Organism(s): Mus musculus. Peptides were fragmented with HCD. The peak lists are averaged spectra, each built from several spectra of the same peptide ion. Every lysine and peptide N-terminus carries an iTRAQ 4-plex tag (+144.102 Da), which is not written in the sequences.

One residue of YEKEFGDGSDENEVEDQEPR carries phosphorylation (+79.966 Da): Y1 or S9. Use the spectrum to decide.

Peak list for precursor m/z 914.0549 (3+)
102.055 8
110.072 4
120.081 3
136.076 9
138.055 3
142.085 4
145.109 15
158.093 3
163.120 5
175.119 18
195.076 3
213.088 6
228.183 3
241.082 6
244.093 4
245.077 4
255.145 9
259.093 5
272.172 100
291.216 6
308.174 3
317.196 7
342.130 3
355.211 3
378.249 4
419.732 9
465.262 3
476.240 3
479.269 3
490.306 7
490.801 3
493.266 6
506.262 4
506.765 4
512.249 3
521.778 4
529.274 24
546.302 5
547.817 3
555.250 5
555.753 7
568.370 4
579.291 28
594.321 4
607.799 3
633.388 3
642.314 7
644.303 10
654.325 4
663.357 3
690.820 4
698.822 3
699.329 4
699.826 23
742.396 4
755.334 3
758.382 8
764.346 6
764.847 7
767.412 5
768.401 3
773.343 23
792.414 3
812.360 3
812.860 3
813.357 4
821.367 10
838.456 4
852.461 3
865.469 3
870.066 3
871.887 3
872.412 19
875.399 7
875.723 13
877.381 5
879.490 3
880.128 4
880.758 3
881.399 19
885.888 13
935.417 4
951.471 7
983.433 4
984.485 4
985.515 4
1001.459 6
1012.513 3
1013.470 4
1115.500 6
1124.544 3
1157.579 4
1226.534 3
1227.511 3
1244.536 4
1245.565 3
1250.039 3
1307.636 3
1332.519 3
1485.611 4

Judged by b(4)++ at 419.732, b(5)++ at 493.266 and b(7)++ at 579.291, the fit is to S9 and not to Y1. The position is S9, as in YEKEFGDGS[Phospho]DENEVEDQEPR.

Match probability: 0.99
Fragment ions: 175.119: y(1), 272.172: y(2), 529.274: y(4), 644.303: y(5), 773.343: y(6), 872.412: y(7), 1001.459: y(8), 1115.500: y(9), 1244.536: y(10), 308.174: b(1), 355.211: b(3)++, 838.456: b(4), 419.732: b(4)++, 493.266: b(5)++, 521.778: b(6)++, 1157.579: b(7), 579.291: b(7)++, 607.799: b(8)++, 158.093: y(1)-NH3, 255.145: y(2)-NH3, 512.249: y(4)-NH3, 755.334: y(6)-H2O, 1226.534: y(10)-H2O, 1227.511: y(10)-NH3, 1485.611: y(13)-H3PO4, 642.314: b(9)-H3PO4++, 699.826: b(10)-H3PO4++, 764.346: b(11)-H3PO4++, 821.367: b(12)-H3PO4++, 885.888: b(13)-H3PO4++, 935.417: b(14)-H3PO4++, 881.399: precursor-H3PO4+++, 244.093: EN internal, 245.077: DE internal, 102.055: imm(E), 120.081: imm(F), 136.076: imm(Y), 145.109: cleaved tag, 764.847: b(11)-H3PO4++ isotope